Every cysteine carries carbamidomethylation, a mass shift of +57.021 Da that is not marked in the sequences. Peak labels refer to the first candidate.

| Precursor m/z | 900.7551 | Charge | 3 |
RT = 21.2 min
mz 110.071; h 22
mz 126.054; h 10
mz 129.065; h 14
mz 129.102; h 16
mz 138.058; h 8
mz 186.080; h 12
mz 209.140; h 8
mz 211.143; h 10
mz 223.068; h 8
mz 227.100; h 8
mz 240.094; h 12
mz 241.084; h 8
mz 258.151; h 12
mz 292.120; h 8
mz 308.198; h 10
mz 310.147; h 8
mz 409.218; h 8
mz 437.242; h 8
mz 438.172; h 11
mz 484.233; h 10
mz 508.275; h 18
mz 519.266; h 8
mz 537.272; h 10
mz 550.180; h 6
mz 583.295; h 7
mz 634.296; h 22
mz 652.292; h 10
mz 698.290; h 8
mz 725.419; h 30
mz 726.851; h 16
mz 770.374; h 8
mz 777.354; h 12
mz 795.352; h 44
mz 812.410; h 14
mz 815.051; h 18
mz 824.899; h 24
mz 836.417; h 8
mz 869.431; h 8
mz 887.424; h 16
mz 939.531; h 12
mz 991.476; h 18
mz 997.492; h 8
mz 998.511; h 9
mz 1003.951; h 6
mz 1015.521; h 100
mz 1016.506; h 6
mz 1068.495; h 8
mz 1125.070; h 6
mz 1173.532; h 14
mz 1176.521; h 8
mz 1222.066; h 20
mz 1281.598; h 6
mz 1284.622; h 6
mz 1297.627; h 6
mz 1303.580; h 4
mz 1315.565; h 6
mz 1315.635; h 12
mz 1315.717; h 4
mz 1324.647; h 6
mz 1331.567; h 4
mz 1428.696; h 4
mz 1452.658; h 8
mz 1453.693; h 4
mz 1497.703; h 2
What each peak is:
y9 1015.521
y15++ 824.899
H immonium 110.071
y22++ 1222.066
y22+++ 815.051
y1-H2O 129.102
y13++ 726.851
y21++ 1173.532
y12 1315.635
b2-H2O 240.094
b14-NH3++ 777.354
internal HGQD 438.172
internal PLEDQD 698.290
y13 1452.658
b2-NH3 241.084
internal PVHGQ 519.266
y9-H2O 997.492
y19++ 1068.495
y12-H2O 1297.627
y18++ 1003.951
Suggested sequence: EQPPLEDQDPVHGQDPATRQEEGK
Estimated confidence: 0.90
Modified residues: none
Molecular formula: C112H174N34O44
Monoisotopic mass: 2699.2423 Da
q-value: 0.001
Source protein: Semen coagulum protein (SVP200, A0A7M1IL81)
Residues: 981-1004
Protein's organism: Oryctolagus cuniculus
Observed mass: 2699.243 Da
Stretches of unproven order: E1-Q2, P4-L5, D7-D9, P10-V11, G13-D15, P16-K24

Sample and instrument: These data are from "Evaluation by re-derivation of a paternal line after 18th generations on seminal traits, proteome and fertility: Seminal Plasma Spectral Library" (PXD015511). In terms of species, the sample is from Oryctolagus cuniculus. Recorded for this sample: strain: paternal line R; material: seminal plasma; extract: 1D SDS-PAGE gel slices, in-gel trypsin digest. The proteins had been digested by trypsin. The instrument was TripleTOF 5600.